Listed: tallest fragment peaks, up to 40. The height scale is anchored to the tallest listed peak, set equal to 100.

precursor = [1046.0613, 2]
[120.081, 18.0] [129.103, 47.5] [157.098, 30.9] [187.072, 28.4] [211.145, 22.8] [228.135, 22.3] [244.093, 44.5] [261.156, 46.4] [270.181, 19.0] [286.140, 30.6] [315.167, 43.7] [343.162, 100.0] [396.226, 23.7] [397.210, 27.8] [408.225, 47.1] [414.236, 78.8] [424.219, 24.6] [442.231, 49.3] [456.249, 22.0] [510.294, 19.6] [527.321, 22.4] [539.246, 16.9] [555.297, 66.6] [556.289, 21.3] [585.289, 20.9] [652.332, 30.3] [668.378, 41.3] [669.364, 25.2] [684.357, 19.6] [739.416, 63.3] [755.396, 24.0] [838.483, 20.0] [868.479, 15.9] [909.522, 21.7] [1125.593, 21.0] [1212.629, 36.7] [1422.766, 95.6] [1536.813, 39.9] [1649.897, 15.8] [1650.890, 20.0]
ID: VGQ(deam)GVINPLSSEAVALFFNK (prob. 0.98)
Formula: C96H151N23O29
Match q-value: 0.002
From protein: Scleritin (I1VRM5)
Location: 37-56
Peak labels:
343.162  b4
1422.766  y13
414.236  a5
555.297  y4
739.416  y6
442.231  b5
129.103  a2
408.225  y3
261.156  y2
244.093  int. GQ(deam)G
315.167  a4
668.378  y5
1212.629  y11
157.098  b2
286.140  b3
652.332  b7-17
187.072  int. GQ(deam)
669.364  b7
424.219  b5-18
211.145  int. PL
228.135  int. IN
909.522  y8
1125.593  y10
585.289  int. PLSSEA
1650.890  y15 isotope
838.483  y7
270.181  int. GVI
120.081  Imm-F
1649.897  y15

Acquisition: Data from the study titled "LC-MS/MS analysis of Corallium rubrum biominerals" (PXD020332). The sample material stems from Corallium rubrum. Sample conditions: material: sclerites; extract: insoluble organic matrix (acetic acid insoluble); setting: aquarium-cultured colonies, 18 °C seawater. Digestion: trypsin. Instrument used: Q Exactive HF.